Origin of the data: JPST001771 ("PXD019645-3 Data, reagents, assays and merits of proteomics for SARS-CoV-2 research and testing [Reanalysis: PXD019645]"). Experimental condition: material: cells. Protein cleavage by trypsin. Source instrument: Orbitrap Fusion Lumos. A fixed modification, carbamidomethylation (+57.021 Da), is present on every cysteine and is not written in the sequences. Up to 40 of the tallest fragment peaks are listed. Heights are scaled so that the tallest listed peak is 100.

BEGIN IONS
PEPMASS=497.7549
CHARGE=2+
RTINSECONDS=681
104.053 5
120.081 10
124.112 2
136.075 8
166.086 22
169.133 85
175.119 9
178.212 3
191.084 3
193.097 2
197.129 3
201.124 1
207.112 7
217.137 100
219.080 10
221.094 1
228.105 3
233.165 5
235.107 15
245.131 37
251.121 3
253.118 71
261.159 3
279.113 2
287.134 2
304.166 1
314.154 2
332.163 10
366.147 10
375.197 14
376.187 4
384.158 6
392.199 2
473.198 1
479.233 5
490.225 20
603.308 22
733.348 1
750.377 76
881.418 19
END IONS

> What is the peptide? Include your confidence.
LMFLDAER [near certain, 99%]

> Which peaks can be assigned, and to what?
175.119  y1
375.197  y3
490.225  y4
603.308  y5
750.377  y6
881.418  y7
245.131  b2
392.199  b3
287.134  y2-17
473.198  y4-17
733.348  y6-17
217.137  a2
233.165  int FL-28
251.121  int MF-28
261.159  int FL
279.113  int MF
376.187  int FLD
104.053  imm. M
120.081  imm. F

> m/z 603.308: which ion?
Peak at m/z 603.308, assigned y5: the last 5 residues (LDAER), charge 1+.